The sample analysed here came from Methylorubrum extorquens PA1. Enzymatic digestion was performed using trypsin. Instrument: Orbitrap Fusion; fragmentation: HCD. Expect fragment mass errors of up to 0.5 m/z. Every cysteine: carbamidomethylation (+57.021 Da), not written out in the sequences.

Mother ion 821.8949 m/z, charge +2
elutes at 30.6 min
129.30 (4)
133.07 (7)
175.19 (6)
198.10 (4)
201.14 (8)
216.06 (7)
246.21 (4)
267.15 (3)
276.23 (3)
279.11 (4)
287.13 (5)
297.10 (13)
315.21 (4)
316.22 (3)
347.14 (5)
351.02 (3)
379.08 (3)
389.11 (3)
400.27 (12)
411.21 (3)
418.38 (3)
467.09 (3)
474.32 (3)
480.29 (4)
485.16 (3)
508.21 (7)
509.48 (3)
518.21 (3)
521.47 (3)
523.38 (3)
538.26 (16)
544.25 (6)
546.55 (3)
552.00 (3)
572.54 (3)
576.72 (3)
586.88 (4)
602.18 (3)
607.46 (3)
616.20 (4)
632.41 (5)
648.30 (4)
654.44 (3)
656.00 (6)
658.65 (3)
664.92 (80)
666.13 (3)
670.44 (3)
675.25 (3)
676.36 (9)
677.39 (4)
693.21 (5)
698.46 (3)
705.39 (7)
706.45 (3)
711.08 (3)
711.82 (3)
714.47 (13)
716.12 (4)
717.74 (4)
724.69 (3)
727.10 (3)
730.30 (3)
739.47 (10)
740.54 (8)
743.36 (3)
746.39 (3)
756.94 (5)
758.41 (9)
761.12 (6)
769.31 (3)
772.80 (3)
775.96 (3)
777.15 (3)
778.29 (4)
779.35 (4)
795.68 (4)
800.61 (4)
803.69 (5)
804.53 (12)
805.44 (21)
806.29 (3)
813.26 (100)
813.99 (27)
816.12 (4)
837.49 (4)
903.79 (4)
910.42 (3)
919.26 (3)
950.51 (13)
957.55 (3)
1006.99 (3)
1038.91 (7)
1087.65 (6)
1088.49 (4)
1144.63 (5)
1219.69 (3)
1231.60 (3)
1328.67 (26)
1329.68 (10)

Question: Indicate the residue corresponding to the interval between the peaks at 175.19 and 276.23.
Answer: The peaks are 101.04 apart, matching threonine (T) with residue mass 101.05.

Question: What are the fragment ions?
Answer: 175.19 [y1 +R], 276.23 [y2 +T], 950.51 [y8], 1144.63 [y10 +GH], 1231.60 [y11 +S], 1328.67 [y12 +P], 664.92 [y12++], 714.47 [y13++ +V], 216.06 [b2 +QS], 315.21 [b3 +V], 693.21 [b7], 198.10 [b2-H2O], 297.10 [b3-H2O], 676.36 [b7-NH3], 805.44 [b8-NH3], 287.13 [a3], 538.26 [y4 or b6-H2O], 804.53 [b8-H2O or y7-NH3], 813.26 [p-H2O++], 677.39 [b7-NH3 iso1], 806.29 [b8-NH3 iso1], 1329.68 [y12 iso1]

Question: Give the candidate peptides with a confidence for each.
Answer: QSVPSGHEPADYVTR
P(correct): 0.99
Runners-up: n/a

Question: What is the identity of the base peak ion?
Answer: The peak at m/z 813.26 belongs to p-H2O++, i.e. the whole peptide after loss of water.

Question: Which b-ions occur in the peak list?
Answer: b2, b3 and b7.

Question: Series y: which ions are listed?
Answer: y1, y2, y8, y10, y11, y12 and y13.

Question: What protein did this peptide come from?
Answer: S9 family peptidase (KEC54_02070, A0AAX3WHZ9), residues 434 to 448; number of other genes with the same peptide: 1.